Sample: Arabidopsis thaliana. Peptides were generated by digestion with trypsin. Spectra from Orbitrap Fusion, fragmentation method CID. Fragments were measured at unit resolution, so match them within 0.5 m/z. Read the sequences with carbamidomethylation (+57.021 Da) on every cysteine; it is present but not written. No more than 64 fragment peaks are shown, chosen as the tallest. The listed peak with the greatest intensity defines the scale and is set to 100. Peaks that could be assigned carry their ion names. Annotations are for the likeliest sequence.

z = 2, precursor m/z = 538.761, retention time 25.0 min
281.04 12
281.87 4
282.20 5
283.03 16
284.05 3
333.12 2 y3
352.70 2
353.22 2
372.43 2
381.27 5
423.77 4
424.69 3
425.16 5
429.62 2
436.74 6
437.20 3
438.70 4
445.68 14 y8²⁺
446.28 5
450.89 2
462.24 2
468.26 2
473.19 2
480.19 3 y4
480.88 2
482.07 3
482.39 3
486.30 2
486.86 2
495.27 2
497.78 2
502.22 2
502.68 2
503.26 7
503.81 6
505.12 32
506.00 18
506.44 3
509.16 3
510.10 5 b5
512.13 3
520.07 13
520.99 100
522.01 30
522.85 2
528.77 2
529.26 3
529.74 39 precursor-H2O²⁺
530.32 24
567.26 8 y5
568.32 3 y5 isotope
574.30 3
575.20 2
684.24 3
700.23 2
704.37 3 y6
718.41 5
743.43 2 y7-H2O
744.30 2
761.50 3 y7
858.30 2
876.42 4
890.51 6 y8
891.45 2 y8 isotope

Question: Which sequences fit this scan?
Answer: SVEGHSFTGR
Match probability: 99%